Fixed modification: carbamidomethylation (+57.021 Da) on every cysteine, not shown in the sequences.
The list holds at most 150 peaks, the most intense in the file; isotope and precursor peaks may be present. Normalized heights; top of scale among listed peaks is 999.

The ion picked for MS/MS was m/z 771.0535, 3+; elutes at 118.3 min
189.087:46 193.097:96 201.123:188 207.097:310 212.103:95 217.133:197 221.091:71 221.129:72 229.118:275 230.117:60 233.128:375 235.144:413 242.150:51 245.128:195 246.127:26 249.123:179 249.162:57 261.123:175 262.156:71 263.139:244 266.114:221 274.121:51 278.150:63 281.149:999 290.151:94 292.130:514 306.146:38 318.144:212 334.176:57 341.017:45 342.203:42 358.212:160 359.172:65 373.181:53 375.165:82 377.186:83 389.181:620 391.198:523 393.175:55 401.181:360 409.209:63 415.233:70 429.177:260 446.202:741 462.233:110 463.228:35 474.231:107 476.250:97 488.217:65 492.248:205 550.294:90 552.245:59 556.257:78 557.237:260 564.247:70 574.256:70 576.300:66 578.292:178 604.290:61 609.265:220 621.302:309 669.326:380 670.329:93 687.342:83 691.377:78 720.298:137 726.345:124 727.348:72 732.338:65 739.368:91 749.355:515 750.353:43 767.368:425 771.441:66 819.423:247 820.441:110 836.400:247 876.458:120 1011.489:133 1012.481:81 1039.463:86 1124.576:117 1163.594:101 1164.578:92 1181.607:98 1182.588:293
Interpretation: VYQTFGAPFLGYLQGPYQYV
Probability correct: 99%
Mods: none | Theoretical neutral mass: 2310.1361 Da | Mass error: +1.1 ppm | Explained intensity: 52% | Precursor neutral mass: 2310.139 Da | Cleavage: one end was not made by the enzyme
Identified fragments:
281.149  y(2)
409.209  y(3)
669.326  y(5)
726.345  y(6)
263.139  b(2)
391.198  b(3)
492.248  b(4)
767.368  b(7)
1011.489  b(9)
1124.576  b(10)
1181.607  b(11)
245.128  b(2)-H2O
373.181  b(3)-H2O
474.231  b(4)-H2O
621.302  b(5)-H2O
749.355  b(7)-H2O
1163.594  b(11)-H2O
1164.578  b(11)-NH3
235.144  a(2)
306.146  int TFG
318.144  int GPY
334.176  int LGY
358.212  int PFL
375.165  int YQT-H2O
389.181  int PYQ
393.175  int YQT
415.233  int PFLG
446.202  int QGPY
462.233  int GYLQ
552.245  int PYQY
691.377  int PFLGYL
670.329  y(5)+i
727.348  y(6)+i
750.353  b(7)-H2O+i

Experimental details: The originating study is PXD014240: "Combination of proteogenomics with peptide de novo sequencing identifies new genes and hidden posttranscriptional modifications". Sample organism: Sordaria macrospora. Protease used: trypsin.